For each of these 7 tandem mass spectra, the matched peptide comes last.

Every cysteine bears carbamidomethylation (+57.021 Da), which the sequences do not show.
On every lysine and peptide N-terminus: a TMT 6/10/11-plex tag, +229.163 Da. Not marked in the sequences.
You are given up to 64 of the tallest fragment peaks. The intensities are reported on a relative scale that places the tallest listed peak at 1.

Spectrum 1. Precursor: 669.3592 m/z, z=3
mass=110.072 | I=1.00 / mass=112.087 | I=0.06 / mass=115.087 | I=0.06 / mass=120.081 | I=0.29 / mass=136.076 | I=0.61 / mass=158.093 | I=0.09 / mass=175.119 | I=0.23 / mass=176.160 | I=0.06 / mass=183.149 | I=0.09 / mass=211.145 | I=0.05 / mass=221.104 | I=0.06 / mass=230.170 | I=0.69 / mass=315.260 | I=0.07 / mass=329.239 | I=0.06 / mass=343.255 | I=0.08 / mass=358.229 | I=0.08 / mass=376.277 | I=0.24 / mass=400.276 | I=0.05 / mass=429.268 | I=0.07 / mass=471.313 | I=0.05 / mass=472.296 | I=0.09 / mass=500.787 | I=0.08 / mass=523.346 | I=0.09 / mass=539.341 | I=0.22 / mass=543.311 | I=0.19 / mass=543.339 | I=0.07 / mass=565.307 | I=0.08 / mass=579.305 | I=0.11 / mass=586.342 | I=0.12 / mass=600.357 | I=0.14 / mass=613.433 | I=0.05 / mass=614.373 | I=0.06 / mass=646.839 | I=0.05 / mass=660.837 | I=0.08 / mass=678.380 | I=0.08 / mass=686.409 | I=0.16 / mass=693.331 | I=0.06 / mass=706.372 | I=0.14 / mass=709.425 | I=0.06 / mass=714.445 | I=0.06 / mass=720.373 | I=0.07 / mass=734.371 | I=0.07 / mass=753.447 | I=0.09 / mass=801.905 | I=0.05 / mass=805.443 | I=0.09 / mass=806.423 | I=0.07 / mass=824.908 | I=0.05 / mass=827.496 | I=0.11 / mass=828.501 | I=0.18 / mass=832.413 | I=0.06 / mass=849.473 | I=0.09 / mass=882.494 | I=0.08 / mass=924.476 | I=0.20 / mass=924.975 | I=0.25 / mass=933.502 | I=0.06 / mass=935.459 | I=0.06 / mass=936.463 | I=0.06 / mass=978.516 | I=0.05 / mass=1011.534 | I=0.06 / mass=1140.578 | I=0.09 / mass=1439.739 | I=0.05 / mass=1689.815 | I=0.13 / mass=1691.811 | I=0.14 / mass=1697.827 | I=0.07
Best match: LEAAREEEYFYK, 0.99
Identified fragments: 112.087 = imm. R-17, 120.081 = imm. F, 136.076 = imm. Y, 230.170 = cleaved tag, 315.260 = a1, 343.255 = b1, 376.277 = y1, 472.296 = b2, 539.341 = y2, 543.339 = b3, 579.305 = b8(2+), 614.373 = b4, 660.837 = b9(2+), 686.409 = y3, 734.371 = b10(2+), 753.447 = b5-17, 832.413 = y11(2+), 849.473 = y4, 882.494 = b6-17, 978.516 = y5, 1011.534 = b7-17, 1140.578 = b8-17

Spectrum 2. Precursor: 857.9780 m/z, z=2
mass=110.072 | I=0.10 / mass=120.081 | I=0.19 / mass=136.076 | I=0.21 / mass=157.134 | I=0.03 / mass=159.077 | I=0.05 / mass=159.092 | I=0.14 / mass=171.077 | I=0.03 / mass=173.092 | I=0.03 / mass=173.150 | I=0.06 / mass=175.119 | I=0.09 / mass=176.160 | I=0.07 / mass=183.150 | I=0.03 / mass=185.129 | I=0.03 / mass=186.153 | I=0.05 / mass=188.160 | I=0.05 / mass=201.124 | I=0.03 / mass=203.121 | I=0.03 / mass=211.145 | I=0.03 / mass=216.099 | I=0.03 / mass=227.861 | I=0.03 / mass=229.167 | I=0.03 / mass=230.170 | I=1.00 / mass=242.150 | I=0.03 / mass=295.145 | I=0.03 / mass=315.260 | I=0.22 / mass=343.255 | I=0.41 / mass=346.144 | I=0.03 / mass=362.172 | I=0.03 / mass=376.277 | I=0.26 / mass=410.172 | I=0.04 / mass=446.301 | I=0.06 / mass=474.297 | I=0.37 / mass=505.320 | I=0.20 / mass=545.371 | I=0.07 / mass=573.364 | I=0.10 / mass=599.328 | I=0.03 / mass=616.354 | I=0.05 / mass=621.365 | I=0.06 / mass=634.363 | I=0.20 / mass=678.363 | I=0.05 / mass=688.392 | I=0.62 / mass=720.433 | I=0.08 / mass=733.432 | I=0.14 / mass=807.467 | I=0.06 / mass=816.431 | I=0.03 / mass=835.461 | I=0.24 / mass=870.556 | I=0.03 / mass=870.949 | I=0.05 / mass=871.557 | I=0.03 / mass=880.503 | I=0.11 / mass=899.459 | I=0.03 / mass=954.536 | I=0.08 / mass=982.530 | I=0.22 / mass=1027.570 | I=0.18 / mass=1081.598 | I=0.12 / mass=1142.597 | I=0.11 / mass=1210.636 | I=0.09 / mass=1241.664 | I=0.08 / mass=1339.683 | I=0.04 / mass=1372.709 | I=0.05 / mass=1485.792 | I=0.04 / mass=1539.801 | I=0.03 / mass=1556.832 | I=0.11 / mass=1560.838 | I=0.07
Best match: LMVDFFVEEK, 0.99
Identified fragments: 120.081 = imm. F, 230.170 = cleaved tag, 295.145 = int FF, 315.260 = a1, 343.255 = b1, 346.144 = int MVD, 362.172 = int VDF, 376.277 = y1, 410.172 = int DFF, 446.301 = a2, 474.297 = b2, 505.320 = y2, 545.371 = a3, 573.364 = b3, 616.354 = y3-18, 634.363 = y3, 688.392 = b4, 733.432 = y4, 807.467 = a5, 835.461 = b5, 880.503 = y5, 954.536 = a6, 982.530 = b6, 1027.570 = y6, 1081.598 = b7, 1142.597 = y7, 1210.636 = b8, 1241.664 = y8, 1339.683 = b9, 1372.709 = y9

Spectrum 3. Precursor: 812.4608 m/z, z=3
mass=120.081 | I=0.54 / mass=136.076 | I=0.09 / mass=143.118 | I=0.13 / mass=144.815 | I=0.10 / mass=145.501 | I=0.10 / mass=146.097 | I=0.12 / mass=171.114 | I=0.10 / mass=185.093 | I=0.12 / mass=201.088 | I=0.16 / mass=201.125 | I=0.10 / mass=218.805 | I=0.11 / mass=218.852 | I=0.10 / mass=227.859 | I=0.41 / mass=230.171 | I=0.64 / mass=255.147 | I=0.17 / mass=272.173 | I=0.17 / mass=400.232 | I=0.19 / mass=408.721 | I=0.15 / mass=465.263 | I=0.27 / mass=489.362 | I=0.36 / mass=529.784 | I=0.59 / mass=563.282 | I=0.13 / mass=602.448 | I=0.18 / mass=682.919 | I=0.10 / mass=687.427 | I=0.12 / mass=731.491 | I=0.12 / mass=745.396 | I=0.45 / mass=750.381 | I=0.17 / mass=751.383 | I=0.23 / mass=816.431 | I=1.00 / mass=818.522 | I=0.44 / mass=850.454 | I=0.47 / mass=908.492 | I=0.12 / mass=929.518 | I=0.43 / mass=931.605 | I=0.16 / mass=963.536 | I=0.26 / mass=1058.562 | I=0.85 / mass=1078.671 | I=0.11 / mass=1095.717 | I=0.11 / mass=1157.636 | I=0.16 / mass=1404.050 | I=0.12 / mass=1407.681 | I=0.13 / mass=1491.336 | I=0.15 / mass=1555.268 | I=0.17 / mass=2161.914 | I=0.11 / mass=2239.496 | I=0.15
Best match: LASEDALEVAEFLSELKI, 0.99
Identified fragments: 120.081 = imm. F, 143.118 = int VA-28, 171.114 = int VA, 201.088 = int AE, 201.125 = int LS, 230.171 = cleaved tag, 489.362 = y2, 602.448 = y3, 687.427 = int SELK, 731.491 = y4, 745.396 = b5, 816.431 = b6, 818.522 = y5, 929.518 = b7, 931.605 = y6, 1058.562 = b8, 1078.671 = y7, 1157.636 = b9

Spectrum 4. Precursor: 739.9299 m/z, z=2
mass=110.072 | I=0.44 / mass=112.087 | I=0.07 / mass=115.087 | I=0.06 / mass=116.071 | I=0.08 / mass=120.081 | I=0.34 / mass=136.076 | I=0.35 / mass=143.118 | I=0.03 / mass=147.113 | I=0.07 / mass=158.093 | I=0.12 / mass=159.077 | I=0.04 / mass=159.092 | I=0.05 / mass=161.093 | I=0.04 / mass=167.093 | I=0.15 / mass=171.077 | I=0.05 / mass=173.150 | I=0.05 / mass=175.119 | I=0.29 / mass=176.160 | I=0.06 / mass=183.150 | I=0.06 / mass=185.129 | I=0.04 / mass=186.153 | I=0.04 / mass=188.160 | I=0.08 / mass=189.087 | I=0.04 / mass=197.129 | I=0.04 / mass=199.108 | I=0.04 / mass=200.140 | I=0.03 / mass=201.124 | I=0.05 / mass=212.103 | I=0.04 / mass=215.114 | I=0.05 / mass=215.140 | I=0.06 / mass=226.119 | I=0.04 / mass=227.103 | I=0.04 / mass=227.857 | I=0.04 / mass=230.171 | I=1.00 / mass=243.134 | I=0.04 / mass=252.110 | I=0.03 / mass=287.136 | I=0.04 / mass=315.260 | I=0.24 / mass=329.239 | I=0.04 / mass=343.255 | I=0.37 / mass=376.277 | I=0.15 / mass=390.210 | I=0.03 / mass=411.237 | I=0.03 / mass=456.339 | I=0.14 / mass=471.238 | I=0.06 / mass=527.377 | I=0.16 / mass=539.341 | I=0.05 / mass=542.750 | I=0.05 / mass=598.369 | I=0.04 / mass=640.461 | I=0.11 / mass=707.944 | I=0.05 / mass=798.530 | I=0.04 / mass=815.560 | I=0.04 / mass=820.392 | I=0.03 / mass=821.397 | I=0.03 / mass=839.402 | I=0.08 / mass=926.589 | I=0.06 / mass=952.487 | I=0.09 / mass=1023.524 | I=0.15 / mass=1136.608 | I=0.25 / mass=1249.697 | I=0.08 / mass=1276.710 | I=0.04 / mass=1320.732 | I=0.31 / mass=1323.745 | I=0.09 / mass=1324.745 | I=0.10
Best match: ILALTGQYGTGR, 0.99
Identified fragments: 112.087 = imm. R-17, 136.076 = imm. Y, 158.093 = y1-17, 175.119 = y1, 215.114 = y2-17, 230.171 = cleaved tag, 287.136 = int TGQ, 315.260 = a1, 343.255 = b1, 390.210 = y4, 456.339 = b2, 527.377 = b3, 640.461 = b4, 798.530 = b6, 821.397 = y8-18, 839.402 = y8, 926.589 = b7, 952.487 = y9, 1023.524 = y10, 1136.608 = y11

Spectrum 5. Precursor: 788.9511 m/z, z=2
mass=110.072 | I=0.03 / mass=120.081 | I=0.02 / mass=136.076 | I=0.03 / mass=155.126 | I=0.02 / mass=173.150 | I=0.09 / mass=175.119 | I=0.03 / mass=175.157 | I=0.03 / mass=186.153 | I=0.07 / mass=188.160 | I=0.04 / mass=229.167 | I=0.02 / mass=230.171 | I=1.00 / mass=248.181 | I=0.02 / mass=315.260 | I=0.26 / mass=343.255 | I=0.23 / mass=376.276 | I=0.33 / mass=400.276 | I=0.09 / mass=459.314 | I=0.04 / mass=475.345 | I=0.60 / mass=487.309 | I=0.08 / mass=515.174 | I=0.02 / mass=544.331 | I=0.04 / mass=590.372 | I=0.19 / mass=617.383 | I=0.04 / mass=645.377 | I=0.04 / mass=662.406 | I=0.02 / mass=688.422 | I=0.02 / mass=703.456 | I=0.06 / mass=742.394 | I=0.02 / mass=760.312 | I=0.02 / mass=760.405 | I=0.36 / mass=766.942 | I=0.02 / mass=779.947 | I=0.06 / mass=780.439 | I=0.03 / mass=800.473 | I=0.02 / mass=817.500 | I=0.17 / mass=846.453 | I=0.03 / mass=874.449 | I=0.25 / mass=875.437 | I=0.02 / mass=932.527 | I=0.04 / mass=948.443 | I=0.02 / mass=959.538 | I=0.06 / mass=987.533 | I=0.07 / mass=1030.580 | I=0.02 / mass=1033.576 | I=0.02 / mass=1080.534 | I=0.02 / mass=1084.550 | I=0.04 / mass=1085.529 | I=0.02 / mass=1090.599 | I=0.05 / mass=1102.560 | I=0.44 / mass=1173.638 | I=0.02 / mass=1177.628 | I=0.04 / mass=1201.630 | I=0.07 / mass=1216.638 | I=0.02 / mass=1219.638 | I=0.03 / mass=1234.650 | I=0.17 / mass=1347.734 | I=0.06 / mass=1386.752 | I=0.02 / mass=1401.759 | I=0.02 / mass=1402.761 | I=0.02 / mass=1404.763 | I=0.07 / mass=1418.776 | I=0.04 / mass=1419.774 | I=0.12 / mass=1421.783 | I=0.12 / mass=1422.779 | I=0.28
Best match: IGSGTDNIDVK, 0.99
Identified fragments: 230.171 = cleaved tag, 315.260 = a1, 343.255 = b1, 376.276 = y1, 400.276 = b2, 459.314 = a3, 475.345 = y2, 487.309 = b3, 544.331 = b4, 590.372 = y3, 617.383 = a5, 645.377 = b5, 703.456 = y4, 742.394 = b6-18, 760.405 = b6, 779.947 = precursor-18(2+), 780.439 = precursor-17(2+), 800.473 = y5-17, 817.500 = y5, 846.453 = a7, 874.449 = b7, 932.527 = y6, 959.538 = a8, 987.533 = b8, 1033.576 = y7, 1084.550 = b9-18, 1085.529 = b9-17, 1090.599 = y8, 1102.560 = b9, 1173.638 = a10, 1177.628 = y9, 1201.630 = b10, 1216.638 = y10-18, 1234.650 = y10

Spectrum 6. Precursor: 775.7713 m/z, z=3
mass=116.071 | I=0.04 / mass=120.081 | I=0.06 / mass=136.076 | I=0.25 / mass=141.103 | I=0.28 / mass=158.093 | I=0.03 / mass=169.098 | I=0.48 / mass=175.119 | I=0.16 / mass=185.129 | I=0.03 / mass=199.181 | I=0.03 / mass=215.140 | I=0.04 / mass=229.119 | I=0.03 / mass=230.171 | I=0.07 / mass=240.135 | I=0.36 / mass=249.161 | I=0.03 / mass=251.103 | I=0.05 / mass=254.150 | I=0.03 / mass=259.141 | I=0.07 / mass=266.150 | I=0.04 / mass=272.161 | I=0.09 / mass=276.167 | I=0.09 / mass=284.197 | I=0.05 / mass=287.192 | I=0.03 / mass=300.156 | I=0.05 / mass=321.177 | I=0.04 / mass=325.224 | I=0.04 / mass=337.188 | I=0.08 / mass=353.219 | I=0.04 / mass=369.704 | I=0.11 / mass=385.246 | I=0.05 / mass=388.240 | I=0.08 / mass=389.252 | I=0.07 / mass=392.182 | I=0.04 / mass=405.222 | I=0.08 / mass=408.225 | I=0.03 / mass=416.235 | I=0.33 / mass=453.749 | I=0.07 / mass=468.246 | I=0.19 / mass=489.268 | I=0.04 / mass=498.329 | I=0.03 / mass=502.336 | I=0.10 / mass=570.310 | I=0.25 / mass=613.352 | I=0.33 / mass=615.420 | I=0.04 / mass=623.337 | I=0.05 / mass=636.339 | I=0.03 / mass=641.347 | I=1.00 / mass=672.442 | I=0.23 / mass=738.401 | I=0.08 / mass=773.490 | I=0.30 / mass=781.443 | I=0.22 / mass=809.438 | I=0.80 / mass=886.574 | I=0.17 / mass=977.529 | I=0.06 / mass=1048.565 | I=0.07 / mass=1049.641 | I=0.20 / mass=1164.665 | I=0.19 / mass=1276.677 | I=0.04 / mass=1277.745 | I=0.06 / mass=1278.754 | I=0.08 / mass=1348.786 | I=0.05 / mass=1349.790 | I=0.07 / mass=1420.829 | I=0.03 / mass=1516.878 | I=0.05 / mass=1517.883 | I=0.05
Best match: GEPGAPAPAALDYLTGILITR, 0.99
Identified fragments: 136.076 = imm. Y, 141.103 = int AP-28, 158.093 = y1-17, 169.098 = int AP, 175.119 = y1, 185.129 = int AL, 215.140 = int LT, 229.119 = int LD, 230.171 = cleaved tag, 240.135 = int APA, 254.150 = int LTG-18, 259.141 = y2-17, 266.150 = int PAP, 272.161 = int LTG, 276.167 = y2, 284.197 = int GIL, 287.192 = b1, 300.156 = int ALD, 337.188 = int APAP, 353.219 = int PAAL, 385.246 = int LTGI, 388.240 = a2, 389.252 = y3, 392.182 = int LDY, 408.225 = int PAPAA, 416.235 = b2, 468.246 = int PAALD, 502.336 = y4, 570.310 = b4, 613.352 = a5, 615.420 = y5, 623.337 = b5-18, 641.347 = b5, 672.442 = y6, 738.401 = b6, 773.490 = y7, 781.443 = a7, 809.438 = b7, 886.574 = y8, 977.529 = b9, 1048.565 = b10, 1049.641 = y9, 1164.665 = y10, 1276.677 = b12, 1277.745 = y11, 1278.754 = y11 M+1, 1348.786 = y12, 1349.790 = y12 M+1, 1516.878 = y14, 1517.883 = y14 M+1

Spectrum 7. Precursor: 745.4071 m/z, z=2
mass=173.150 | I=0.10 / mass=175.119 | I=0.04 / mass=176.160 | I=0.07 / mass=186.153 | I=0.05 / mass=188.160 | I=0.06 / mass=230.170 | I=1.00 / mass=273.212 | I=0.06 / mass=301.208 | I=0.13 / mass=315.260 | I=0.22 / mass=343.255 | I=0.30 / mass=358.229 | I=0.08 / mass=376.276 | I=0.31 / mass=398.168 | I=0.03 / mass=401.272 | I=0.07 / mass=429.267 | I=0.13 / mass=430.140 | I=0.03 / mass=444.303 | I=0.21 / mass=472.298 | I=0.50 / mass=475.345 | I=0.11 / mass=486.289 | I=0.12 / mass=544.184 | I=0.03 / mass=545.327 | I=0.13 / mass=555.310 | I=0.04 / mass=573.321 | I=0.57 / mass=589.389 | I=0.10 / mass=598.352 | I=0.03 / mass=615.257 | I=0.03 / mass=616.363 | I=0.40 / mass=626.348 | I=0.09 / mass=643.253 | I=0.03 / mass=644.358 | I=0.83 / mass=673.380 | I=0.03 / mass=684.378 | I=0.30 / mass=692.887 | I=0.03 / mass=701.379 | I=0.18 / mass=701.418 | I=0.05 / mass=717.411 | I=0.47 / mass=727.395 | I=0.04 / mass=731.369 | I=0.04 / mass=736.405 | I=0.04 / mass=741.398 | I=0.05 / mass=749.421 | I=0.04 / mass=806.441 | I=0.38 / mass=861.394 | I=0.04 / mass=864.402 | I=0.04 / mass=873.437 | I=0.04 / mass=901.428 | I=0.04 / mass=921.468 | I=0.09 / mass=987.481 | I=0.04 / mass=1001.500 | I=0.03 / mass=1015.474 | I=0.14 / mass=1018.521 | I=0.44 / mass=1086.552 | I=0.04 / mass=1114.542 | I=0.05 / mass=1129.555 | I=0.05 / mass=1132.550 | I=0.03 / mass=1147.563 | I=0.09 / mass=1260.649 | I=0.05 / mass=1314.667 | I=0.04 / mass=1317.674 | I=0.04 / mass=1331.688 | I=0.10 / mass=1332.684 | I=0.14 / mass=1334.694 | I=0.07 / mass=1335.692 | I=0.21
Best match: LEPDGCNVK, 0.99
Identified fragments: 230.170 = cleaved tag, 315.260 = a1, 343.255 = b1, 376.276 = y1, 430.140 = int PDGC, 444.303 = a2, 472.298 = b2, 475.345 = y2, 544.184 = int PDGCN, 589.389 = y3, 643.253 = int PDGCNV, 684.378 = b4, 736.405 = precursor-18(2+), 741.398 = b5, 749.421 = y4, 806.441 = y5, 873.437 = a6, 901.428 = b6, 921.468 = y6, 987.481 = a7, 1001.500 = y7-17, 1015.474 = b7, 1018.521 = y7, 1086.552 = a8, 1114.542 = b8, 1129.555 = y8-18, 1147.563 = y8

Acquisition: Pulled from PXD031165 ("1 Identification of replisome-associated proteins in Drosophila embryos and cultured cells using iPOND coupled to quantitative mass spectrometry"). The sample derives from Drosophila melanogaster. Sample conditions: extract: iPOND streptavidin pull-down of EdU-labelled nascent chromatin; multiplexed conditions: EdU pulse and thymidine chase replicates. Digestion enzyme: trypsin. Fragmentation technique: HCD.